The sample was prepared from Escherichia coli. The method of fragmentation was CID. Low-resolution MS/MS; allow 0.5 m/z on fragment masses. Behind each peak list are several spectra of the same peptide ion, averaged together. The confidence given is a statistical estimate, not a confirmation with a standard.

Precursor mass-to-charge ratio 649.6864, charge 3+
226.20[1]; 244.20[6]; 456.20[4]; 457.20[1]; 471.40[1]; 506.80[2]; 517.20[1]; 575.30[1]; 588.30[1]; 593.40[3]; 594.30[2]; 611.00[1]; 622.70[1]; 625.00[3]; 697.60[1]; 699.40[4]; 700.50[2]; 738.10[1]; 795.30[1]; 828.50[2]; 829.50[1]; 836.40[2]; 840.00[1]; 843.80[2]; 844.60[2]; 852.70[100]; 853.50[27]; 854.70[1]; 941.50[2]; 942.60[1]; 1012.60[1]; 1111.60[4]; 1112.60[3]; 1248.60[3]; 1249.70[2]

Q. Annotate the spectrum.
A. y2 244.20 | y6 699.40 | y7 836.40 | b8 828.50 | b10 1012.60 | b11 1111.60 | b12 1248.60 | b12 2+ 625.00 | b16 2+ 852.70 | y4-NH3 456.20 | y4-NH3 13C 457.20 | y6 13C 700.50 | b8 13C 829.50 | b11 13C 1112.60 | b12 13C 1249.70

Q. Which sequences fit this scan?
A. RGFGVPTLIAVHPENDPK
Reliability: firm, 99%

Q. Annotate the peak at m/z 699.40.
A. Identity of m/z 699.40: y6 - the last 6 residues (PENDPK), charge 1+.

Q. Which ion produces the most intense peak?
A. The peak at m/z 852.70 is b16 2+: the first 16 residues (RGFGVPTLIAVHPEND), charge 2+.

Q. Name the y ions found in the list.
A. y2, y6 and y7.

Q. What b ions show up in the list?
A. b8, b10, b11, b12 and b16.